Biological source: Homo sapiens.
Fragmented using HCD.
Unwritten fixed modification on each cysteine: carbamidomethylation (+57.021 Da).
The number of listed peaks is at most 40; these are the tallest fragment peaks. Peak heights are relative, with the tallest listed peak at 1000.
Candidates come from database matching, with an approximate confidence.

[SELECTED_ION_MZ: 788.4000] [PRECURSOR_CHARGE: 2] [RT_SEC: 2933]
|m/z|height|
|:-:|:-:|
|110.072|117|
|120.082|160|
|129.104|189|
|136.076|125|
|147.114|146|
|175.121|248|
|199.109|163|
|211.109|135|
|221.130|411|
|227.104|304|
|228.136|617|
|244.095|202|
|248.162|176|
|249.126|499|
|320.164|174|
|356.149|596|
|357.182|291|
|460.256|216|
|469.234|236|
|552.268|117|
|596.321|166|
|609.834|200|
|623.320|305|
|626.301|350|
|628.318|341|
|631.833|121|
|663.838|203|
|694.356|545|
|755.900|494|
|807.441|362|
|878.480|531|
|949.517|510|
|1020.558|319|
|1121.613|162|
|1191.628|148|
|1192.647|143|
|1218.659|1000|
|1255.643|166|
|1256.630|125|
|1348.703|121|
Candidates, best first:
1. INEPTAAAIAYGLDR as its M+1 isotope	0.90
Backbone bonds with an ion: 11 of 14; Order not shown by the fragments: I1-N2, G12-D14
What each peak is: y1 +R 175.121, y4 +GLD 460.256, y5 +Y 623.320, y6 +A 694.356, y7 +I 807.441, y8 +A 878.480, y9 +A 949.517, y10 +A 1020.558, y11 +T 1121.613, y12 +P 1218.659, y12++ 609.834, b2 +IN 228.136, b3 +E 357.182, b2-NH3 211.109, internal PT 199.109, internal EP 227.104, internal NE 244.095, Imm-Y 136.076